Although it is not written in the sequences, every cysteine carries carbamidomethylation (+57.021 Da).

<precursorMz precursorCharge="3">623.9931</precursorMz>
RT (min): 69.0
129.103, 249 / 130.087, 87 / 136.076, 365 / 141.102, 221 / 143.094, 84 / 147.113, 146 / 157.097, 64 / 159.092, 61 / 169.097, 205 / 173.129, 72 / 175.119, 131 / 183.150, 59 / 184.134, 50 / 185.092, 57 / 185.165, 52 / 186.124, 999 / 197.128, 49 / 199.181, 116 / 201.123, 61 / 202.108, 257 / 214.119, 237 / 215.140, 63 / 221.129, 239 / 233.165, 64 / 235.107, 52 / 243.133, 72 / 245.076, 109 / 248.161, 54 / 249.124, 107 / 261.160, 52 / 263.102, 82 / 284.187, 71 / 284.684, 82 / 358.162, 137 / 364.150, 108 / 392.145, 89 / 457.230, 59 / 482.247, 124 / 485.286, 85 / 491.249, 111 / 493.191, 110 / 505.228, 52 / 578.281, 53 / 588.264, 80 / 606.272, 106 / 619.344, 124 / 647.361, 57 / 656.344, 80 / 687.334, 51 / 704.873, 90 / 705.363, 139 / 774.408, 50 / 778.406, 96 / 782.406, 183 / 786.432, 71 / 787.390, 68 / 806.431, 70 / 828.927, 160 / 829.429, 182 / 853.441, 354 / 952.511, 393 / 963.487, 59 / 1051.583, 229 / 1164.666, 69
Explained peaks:
129.103 → y1-H2O
130.087 → y1-NH3
136.076 → imm. Y
147.113 → y1
173.129 → internal VT-CO
186.124 → a2
201.123 → internal VT
214.119 → b2
215.140 → internal EL-CO
221.129 → internal TF-CO
235.107 → internal AY
243.133 → internal EL
245.076 → internal DE
248.161 → y2
249.124 → internal TF
263.102 → internal FD
358.162 → internal DEL
364.150 → internal TFD
392.145 → internal FDE
457.230 → internal DELV
491.249 → y4
493.191 → internal TFDE
505.228 → internal FDEL
619.344 → y5
647.361 → y11++
704.873 → y12++
778.406 → y13++
782.406 → y6
828.927 → y14++
829.429 → y14++ isotope
853.441 → y7
952.511 → y8
1051.583 → y9
1164.666 → y10
Candidates:
1. NVTFDELVVAYKDQTK | 0.99
Error: +2.9 ppm
Intensity explained: 67%
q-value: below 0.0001
Taxon: Ectocarpus siliculosus
Measured neutral mass: 1868.957 Da
Order not shown by the fragments: N1-V2, D13-Q14

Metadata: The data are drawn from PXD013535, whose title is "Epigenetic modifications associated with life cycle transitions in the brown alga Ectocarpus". The sample was prepared from Ectocarpus siliculosus. Experimental condition: strain: Ec32; material: histones from isolated nuclei; extract: acid-extracted histones, SDS-PAGE gel band, protease digest. Proteins were subjected to digestion with trypsin. These are HCD spectra acquired on Q Exactive HF-X.